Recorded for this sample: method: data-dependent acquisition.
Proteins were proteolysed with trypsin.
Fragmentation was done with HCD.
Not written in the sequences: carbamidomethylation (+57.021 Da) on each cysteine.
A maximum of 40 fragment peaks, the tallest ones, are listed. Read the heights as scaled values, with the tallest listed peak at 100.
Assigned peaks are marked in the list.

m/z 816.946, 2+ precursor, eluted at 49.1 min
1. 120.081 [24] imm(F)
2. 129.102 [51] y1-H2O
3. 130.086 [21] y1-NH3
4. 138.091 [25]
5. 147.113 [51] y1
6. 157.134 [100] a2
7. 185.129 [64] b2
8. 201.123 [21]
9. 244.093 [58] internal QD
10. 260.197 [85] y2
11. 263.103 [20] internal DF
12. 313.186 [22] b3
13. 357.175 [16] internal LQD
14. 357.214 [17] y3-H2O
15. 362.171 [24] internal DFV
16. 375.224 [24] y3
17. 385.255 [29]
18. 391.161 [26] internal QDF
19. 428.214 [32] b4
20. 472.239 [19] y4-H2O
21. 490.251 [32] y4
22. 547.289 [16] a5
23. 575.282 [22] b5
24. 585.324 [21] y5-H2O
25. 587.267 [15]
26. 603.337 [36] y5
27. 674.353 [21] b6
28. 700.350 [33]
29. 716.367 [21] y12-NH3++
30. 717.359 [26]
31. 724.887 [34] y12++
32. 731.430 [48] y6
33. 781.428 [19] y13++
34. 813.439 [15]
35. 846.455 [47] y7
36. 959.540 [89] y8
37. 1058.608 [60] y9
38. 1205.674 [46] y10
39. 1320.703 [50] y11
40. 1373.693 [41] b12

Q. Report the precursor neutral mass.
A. The neutral mass is 1631.877 Da, from (m/z − 1.00728) × 2.

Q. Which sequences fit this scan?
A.
* ALQDFVIDKIDDLK	99%

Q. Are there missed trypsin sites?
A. Number missed: 1, directly after K9.

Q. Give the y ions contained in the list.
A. y1, y2, y3, y4, y5, y6, y7, y8, y9, y10, y11, y12 and y13.